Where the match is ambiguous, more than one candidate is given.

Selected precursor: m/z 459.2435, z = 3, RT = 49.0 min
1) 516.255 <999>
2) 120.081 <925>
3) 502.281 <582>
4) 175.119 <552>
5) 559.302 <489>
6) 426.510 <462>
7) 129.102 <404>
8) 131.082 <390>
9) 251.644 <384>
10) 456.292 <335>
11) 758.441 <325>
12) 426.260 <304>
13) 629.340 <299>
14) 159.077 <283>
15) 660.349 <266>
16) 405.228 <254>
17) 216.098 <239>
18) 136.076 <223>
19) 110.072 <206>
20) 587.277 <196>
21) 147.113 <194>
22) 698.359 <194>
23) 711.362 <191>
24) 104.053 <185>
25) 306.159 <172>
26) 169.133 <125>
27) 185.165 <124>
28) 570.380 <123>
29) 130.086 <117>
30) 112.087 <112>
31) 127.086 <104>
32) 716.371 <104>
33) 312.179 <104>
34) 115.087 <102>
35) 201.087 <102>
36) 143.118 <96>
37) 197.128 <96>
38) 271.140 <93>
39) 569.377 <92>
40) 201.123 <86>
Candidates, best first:
1) RPFDLSTGPVMR (prob. 99%)
Formula: C60H98N18O17S; Mass error: +0.6 ppm; Share of listed intensity explained: 61%; Bonds covered: 8 of 11; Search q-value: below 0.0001; Source protein: Non-ribosomal peptide synthetase (MXAN_4296, Q1D4F2); Organism: Myxococcus xanthus; Stretches of unproven order: R1-D4
Ions assigned:
104.05	M immonium
112.09	R-NH3 immonium
120.08	F immonium
131.08	int. TG-CO
159.08	int. TG
169.13	int. PV-CO
175.12	y1
197.13	int. PV
201.12	int. LS
251.64	y4^2
306.16	y2
405.23	y3
502.28	y4
516.26	b4
559.30	y5
629.34	b5
660.35	y6
698.36	b6-H2O
716.37	b6

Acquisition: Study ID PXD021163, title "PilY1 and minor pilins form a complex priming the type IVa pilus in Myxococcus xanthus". Sample organism: Myxococcus xanthus DK 1622. Sample conditions: strain: DK1622 derivative. The peptides result from digestion with trypsin. Recorded on Q Exactive.